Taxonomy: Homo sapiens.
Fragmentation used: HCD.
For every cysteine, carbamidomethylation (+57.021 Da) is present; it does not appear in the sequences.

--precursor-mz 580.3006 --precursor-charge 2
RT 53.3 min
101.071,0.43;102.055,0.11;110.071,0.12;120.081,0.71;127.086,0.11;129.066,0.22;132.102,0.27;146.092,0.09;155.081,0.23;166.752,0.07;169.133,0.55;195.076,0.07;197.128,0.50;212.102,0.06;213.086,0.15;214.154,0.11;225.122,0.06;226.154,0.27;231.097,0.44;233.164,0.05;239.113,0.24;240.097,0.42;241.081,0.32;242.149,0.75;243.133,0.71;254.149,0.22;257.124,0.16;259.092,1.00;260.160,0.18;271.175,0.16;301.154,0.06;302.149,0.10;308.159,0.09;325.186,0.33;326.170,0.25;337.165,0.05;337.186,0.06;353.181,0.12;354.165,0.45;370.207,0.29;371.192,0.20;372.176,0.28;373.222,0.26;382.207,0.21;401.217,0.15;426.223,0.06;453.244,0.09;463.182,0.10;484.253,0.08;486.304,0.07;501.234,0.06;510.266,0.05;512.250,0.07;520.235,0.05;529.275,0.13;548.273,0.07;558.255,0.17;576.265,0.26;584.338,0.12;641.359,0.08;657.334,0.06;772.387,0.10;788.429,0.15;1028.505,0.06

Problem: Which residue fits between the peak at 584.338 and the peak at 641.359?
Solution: Gap: 57.021 | Match: glycine (G) | Residue mass: 57.021

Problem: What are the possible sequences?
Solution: EEIFGPVQQI
Probability: 0.99
Competing matches: none

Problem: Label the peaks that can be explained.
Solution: 259.092 b2, 242.149 y2-H2O, 243.133 y2-NH3, 120.081 Imm-F, 169.133 int. PV-CO, 197.128 int. PV, 354.165 b3-H2O, 231.097 a2, 101.071 Imm-Q, 325.186 int. PVQ, 241.081 b2-H2O, 370.207 y3-H2O, 372.176 b3, 132.102 y1, 576.265 b5, 155.081 int. GP, 254.149 int. GPV, 382.207 int. GPVQ, 371.192 y3-NH3, 260.160 y2, 558.255 b5-H2O, 257.124 int. QQ, 401.217 int. FGPV, 788.429 y7, 584.338 y5, 127.086 int. GP-CO, 102.055 a1, 772.387 b7, 302.149 int. FGP, 453.244 int. PVQQ, 641.359 y6, 548.273 a5, 501.234 b4-H2O, 1028.505 b9

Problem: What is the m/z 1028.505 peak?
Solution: It is b9 at m/z 1028.505: the first 9 residues (EEIFGPVQQ), charge 1+.

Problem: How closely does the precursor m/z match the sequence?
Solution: The calculated m/z is 580.3033, so the error is -4.7 ppm.